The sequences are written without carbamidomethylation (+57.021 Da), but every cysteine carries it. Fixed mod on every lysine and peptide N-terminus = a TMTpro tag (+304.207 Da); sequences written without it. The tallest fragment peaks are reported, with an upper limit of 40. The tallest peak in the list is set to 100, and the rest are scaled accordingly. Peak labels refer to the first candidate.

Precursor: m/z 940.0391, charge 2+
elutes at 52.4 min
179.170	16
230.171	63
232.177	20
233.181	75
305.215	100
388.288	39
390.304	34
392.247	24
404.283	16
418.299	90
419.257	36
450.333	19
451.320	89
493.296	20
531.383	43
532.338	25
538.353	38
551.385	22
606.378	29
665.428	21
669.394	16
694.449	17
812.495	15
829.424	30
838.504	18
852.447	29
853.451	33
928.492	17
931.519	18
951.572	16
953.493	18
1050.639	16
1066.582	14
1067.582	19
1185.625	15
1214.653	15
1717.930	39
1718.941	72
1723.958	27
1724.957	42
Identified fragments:
305.22 tag ion
418.30 b1
451.32 y1
531.38 b2
538.35 y2
390.30 a1
829.42 y4
838.50 b5
931.52 p-17(2+)
694.45 b3
928.49 y5
669.39 y3
1185.63 y8
Sequence: LLYGSLVCMSK
ID confidence: very strong, 99%
Elemental formula: C72[13C]14H145N15[15N]4O22S2
Theoretical neutral mass: 1878.0604 Da
Explained intensity: 40%
Bonds covered: 9 of 10

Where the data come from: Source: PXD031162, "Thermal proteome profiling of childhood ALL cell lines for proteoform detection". The biological material was derived from Homo sapiens. The sample: material: cells; health: childhood B cell precursor acute lymphoblastic leukemia; extract: soluble protein after heat treatment; fraction: 56. Proteins were proteolysed with trypsin. Which instrument and fragmentation? Q Exactive HF and HCD.